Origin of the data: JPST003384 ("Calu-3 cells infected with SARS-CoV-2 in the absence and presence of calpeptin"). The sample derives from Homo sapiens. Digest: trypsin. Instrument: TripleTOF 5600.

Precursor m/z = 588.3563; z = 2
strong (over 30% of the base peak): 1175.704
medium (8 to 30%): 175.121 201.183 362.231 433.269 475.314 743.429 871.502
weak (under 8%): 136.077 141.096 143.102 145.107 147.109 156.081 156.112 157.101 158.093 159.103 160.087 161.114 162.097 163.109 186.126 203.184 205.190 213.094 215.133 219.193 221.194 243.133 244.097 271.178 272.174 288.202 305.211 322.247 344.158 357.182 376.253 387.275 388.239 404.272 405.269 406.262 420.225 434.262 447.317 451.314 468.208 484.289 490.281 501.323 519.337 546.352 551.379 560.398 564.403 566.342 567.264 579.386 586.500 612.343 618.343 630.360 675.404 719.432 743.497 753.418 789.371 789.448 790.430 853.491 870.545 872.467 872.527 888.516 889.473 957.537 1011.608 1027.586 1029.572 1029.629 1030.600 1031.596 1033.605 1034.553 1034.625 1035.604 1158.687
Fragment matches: y1 175.121 | y2 288.202 | y3 387.275 | y4 501.323 | y5 630.360 | y6 743.429 | b1 433.269 | b2 546.352 | b3 675.404 | b4 789.448 | b5 888.516 | y1-NH3 158.093 | y2-NH3 271.178 | y4-NH3 484.289 | y5-H2O 612.343 | b5-NH3 871.502 | a1 405.269 | int(IEN) 357.182
Shortlist: {"(+304.21)-QIENVLR": 0.99}
Modifications: an iTRAQ 8-plex tag on the N-terminus | Chemical formula: C44[13C]7H90N15[15N]O15 | Calculated mass: 1174.6977 Da | Error: +0.3 ppm | Intensity explained: 26% | Cleavages seen: 6 of 6 | Protein: Eukaryotic translation initiation factor 2 subunit 2 (EIF2S2, P20042) | Protein's organism: Homo sapiens | Precursor neutral mass: 1174.698 Da | Stretches of unproven order: none